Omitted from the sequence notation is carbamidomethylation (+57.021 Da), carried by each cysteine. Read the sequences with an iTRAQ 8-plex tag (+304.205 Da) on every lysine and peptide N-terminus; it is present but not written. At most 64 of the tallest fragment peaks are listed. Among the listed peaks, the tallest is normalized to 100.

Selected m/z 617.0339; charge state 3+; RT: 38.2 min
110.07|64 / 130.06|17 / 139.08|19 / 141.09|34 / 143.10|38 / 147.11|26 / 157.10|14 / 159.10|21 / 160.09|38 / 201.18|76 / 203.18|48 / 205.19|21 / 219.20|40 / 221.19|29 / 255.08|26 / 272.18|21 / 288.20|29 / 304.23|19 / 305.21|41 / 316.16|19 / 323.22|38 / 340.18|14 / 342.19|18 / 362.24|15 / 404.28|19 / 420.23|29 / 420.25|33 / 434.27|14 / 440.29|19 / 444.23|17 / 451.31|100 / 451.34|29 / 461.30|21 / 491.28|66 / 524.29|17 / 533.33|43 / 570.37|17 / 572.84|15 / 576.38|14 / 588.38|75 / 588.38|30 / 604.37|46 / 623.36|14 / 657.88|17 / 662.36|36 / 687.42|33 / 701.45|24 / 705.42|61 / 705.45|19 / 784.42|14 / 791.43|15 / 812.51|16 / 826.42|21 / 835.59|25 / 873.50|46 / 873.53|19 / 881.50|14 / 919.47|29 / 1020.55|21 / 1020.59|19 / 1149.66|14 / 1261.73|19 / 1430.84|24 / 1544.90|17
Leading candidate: WITPAFQIHK - very strong, 99%
Mods: only the fixed ones
Precursor mass error: -3.9 ppm
Cleavages seen: 8 of 9
Organism: Mus musculus
Measured neutral mass: 1848.080 Da
Order taken from the database: P4-A5
Fragment assignments: 451.31 (y1), 588.38 (y2), 491.28 (b1), 110.07 (immonium H), 705.42 (b3), 604.37 (b2), 873.50 (b5), 305.21 (tag ion), 687.42 (b3-H2O), 701.45 (y3), 1261.73 (b8), 316.16 (int. PAF), 1020.59 (b6), 570.37 (y2-H2O), 812.51 (y4-NH3), 572.84 (y7²⁺), 576.38 (a2), 623.36 (y8²⁺)

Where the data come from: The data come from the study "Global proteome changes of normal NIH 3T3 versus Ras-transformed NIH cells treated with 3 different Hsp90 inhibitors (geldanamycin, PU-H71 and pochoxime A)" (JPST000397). This sample is of Mus musculus origin. Sample details: material: cultured fibroblast cells; time: 24 h treatment; medium: DMEM with 10% fetal bovine serum; mixed in run: normal NIH-3T3 and Ras-transformed NIH-3T3 cells treated with vehicle (DMSO), geldanamycin, PU-H71 or pochoxime A. The proteins had been digested by trypsin. For these measurements the instrument was TripleTOF 5600.